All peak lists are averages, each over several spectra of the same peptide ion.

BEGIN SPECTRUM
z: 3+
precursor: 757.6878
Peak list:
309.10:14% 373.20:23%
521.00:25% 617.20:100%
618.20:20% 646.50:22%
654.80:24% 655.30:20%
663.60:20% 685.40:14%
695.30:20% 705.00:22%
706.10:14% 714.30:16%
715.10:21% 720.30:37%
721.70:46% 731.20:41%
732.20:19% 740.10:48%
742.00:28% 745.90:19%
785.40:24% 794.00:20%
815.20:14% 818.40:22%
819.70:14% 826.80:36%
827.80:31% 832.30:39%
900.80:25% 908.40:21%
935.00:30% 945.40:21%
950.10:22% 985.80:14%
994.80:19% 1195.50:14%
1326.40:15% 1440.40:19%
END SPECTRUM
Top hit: AVITATQM[+15.9949]M[+15.9949]ESMITNPM[+15.9949]PTR, low / AVITATQMM[+15.9949]ESM[+15.9949]ITNPM[+15.9949]PTR, low / AVITATQM[+15.9949]MESM[+15.9949]ITNPM[+15.9949]PTR, very low
Positional isomers that this scan does not fully resolve.
Peak annotations (top candidate): {"373.20": "y3+", "617.20": "y5+", "309.10": "y5++", "731.20": "y6+", "945.40": "y8+", "794.00": "y13++", "908.40": "y15++", "994.80": "y17++", "685.40": "b7+", "1195.50": "b11+", "1326.40": "b12+", "663.60": "b12++", "950.10": "b17++", "714.30": "y6-NH3+", "935.00": "y16-H2O++", "654.80": "b12-H2O++", "720.30": "y12++ or b13++", "815.20": "y7-NH3+ or b8-NH3+", "832.30": "y7+ or b8+", "985.80": "y17-NH3++ or y17-H2O++", "618.20": "y5+ isotope", "732.20": "y6+ isotope"}

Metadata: Sample from Escherichia coli. How were the ions fragmented? By CID. Low-resolution MS/MS; allow 0.5 m/z on fragment masses.